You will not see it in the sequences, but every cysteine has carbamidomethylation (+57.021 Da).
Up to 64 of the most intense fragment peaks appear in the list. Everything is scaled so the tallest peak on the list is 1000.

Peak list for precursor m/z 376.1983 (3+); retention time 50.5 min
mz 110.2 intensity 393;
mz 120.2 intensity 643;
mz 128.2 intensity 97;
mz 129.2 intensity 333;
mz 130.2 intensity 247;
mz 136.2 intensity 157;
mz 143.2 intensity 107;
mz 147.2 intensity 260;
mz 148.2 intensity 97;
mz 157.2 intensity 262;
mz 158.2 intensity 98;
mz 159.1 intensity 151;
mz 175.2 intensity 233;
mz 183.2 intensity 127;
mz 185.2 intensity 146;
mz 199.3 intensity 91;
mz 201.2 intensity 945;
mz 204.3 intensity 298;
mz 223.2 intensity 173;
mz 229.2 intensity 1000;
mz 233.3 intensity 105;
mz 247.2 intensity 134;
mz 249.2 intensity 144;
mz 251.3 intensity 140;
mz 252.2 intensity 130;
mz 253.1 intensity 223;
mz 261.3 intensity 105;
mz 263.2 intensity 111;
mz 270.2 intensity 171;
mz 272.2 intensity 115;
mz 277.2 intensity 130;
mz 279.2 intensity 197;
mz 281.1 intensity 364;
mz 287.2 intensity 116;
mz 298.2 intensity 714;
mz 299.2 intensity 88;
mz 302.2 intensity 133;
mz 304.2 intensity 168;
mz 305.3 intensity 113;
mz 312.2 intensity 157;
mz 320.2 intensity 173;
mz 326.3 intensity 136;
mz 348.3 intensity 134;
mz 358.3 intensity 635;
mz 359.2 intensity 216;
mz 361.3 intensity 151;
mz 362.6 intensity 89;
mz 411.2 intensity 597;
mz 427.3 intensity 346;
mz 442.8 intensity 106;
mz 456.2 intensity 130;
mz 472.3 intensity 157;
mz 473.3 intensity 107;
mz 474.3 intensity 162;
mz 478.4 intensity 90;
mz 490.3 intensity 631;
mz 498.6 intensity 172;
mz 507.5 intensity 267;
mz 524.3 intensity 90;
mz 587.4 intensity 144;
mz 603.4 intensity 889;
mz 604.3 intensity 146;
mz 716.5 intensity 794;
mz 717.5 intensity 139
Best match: LCHIIWRE (low); or LCHILWRE (low)
Measured neutral mass: 1125.573 Da
Ion assignments under the best match: 110.2 is imm H | 159.1 is imm W | 302.2 is y4++ | 304.2 is y2 | 411.2 is b3 | 427.3 is y6++ | 472.3 is y3-H2O | 490.3 is y3 | 507.5 is y7++ | 524.3 is b4 | 603.4 is y4 | 604.3 is y4 isotope | 716.5 is y5 | 717.5 is y5 isotope

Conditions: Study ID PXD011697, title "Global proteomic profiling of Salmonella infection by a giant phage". Sample conditions: organism: Salmonella enterica serovar Typhimurium; material: cells; medium: M9CA medium with glucose. Digestion was done with trypsin. Mass spectrometer used: Orbitrap Fusion Lumos. Fragments were measured at unit resolution, so match them within 0.5 m/z.